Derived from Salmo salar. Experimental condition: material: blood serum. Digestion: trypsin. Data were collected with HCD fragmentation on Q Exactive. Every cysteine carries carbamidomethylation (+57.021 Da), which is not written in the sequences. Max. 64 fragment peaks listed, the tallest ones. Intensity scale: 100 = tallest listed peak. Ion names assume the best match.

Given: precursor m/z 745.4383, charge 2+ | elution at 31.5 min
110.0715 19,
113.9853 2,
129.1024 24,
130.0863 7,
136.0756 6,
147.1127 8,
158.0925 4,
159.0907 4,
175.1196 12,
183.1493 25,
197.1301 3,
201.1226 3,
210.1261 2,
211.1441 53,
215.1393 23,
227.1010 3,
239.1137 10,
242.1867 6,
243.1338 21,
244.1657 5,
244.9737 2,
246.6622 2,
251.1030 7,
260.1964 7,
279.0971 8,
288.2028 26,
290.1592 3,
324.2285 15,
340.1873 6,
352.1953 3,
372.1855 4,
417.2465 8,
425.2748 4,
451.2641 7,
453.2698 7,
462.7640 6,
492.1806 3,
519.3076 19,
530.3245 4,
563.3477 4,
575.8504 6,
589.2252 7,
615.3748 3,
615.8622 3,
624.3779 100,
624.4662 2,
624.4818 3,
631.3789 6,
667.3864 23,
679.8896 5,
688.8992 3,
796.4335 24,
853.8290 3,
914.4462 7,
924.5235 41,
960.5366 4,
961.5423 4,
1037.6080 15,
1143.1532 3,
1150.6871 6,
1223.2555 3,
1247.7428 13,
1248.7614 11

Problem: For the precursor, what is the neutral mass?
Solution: 1488.862 Da, where the mass equals 2 times (m/z − 1.00728).

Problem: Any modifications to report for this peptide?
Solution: No.

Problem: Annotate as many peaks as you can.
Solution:
- 175.1196: y1 +R
- 288.2028: y2 +L
- 417.2465: y3 +E
- 530.3245: y4 +I
- 667.3864: y5 +H
- 796.4335: y6 +E
- 924.5235: y7 +K
- 462.7640: y7^2
- 1037.6080: y8 +I
- 519.3076: y8^2
- 1150.6871: y9 +L
- 575.8504: y9^2
- 1247.7428: y10 +P
- 624.3779: y10^2
- 688.8992: y11^2 +E
- 243.1338: b2 +LE
- 340.1873: b3 +P
- 453.2698: b4 +L
- 960.5366: b8
- 158.0925: y1-NH3
- 615.3748: y10-H2O^2
- 615.8622: y10-NH3^2
- 679.8896: y11-H2O^2
- 215.1393: a2
- 425.2748: a4
- 183.1493: internal-PL-CO
- 211.1441: internal-PL
- 227.1010: internal-EP
- 242.1867: internal-IK
- 324.2285: internal-PLI
- 110.0715: immonium H
- 961.5423: b8 isotope

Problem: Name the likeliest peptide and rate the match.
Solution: LEPLIKEHIELR 0.99

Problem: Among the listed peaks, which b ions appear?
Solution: b2, b3, b4 and b8.